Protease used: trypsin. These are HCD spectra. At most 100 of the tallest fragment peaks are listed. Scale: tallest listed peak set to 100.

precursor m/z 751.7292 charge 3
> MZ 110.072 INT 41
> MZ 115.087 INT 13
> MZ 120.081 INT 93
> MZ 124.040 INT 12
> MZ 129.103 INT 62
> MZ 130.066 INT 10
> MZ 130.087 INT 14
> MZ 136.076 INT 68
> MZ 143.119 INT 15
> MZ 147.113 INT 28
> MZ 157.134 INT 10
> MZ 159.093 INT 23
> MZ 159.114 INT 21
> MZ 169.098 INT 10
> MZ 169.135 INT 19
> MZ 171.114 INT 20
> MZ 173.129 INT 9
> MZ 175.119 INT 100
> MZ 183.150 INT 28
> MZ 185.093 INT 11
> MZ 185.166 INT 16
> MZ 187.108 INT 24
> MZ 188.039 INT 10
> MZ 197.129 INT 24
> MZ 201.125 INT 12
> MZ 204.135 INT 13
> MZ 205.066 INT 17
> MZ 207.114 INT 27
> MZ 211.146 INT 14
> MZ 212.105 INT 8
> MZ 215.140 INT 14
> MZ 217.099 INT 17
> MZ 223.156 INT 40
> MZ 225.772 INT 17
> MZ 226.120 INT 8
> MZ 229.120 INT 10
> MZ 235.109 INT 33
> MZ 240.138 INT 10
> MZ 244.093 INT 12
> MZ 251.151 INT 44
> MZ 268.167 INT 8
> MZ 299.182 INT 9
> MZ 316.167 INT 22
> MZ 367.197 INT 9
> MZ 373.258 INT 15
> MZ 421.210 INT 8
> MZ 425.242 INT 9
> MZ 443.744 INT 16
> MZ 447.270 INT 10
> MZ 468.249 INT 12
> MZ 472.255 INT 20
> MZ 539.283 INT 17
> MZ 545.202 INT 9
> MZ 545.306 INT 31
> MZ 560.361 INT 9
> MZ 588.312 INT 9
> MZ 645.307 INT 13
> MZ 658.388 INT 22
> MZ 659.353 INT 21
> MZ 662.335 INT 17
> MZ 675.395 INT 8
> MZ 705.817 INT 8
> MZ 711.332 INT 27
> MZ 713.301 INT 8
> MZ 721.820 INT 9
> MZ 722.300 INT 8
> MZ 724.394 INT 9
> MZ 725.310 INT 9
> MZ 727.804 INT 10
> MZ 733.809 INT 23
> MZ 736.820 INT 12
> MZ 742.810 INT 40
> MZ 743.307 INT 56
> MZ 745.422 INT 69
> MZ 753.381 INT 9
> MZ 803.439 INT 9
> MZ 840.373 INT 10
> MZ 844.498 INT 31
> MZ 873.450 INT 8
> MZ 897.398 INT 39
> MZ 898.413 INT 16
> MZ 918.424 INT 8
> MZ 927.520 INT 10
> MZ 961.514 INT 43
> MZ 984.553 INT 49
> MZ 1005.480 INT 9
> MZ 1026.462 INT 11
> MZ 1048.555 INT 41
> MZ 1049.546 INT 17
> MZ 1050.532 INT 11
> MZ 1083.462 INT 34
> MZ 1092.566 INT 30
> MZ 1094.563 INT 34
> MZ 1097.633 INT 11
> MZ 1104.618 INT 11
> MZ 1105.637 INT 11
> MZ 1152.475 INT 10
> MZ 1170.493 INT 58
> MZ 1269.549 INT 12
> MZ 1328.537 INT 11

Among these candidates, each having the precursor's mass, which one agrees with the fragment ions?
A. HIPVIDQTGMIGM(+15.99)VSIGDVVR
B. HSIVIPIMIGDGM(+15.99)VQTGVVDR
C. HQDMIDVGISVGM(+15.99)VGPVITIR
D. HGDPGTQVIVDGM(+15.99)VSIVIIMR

A. Series b and y, matched ions: 14 for A, 2 for B, 1 for C and 1 for D.

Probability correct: 99%
Annotated peaks:
| m/z | ion |
|---|---|
| 175.119 | y1 |
| 745.422 | y7 |
| 984.553 | y10-CH4SO |
| 251.151 | b2 |
| 961.514 | b9 |
| 110.072 | immonium H |
| 1048.555 | y10 |
| 223.156 | a2 |
| 844.498 | y8 |
| 545.306 | y5 |
| 1092.566 | b10 |
| 658.388 | y6 |
| 472.255 | b9-H2O++ |
| 1049.546 | y20-H2O++ |
| 443.744 | b8-H2O++ |
| 373.258 | y3 |
| 1097.633 | y11-CH4SO |
| 447.270 | b4 |
| 803.439 | b7 |
| 560.361 | b5 |
| 425.242 | internal PVID |
| 675.395 | b6 |
Probably co-isolated: FSVSGEGEGDATYGK, 2+, precursor 752.33. Ions: y1 147.113, y2 204.135, b2 235.109, y3 367.197, b4 421.210, y4 468.249, y5 539.283, y7 711.332, y8 840.373, y9 897.398, y11 1083.462, y12 1170.493